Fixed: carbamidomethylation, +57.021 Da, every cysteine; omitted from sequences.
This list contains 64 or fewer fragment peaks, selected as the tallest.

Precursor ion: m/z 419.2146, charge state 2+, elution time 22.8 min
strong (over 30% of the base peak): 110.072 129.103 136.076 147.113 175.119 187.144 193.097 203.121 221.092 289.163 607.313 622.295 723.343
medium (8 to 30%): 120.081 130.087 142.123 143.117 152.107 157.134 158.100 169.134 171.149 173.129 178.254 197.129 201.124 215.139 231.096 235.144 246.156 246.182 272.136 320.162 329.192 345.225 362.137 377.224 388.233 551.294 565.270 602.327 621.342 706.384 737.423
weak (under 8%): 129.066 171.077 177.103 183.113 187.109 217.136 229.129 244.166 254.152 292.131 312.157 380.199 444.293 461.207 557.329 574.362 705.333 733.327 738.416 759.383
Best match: MVTEMVK (75%)
Precursor neutral mass: 836.415 Da
Peak labels: 129.103 [y1-H2O] | 130.087 [y1-NH3] | 147.113 [y1] | 203.121 [a2] | 246.182 [y2] | 377.224 [y3] | 461.207 [b4] | 607.313 [y5] | 706.384 [y6]

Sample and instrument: The biological material was derived from Moorella thermoacetica ATCC 39073. Sample conditions: strain: ATCC 39073. The digest was prepared with trypsin. Setup: Orbitrap Fusion Lumos, HCD.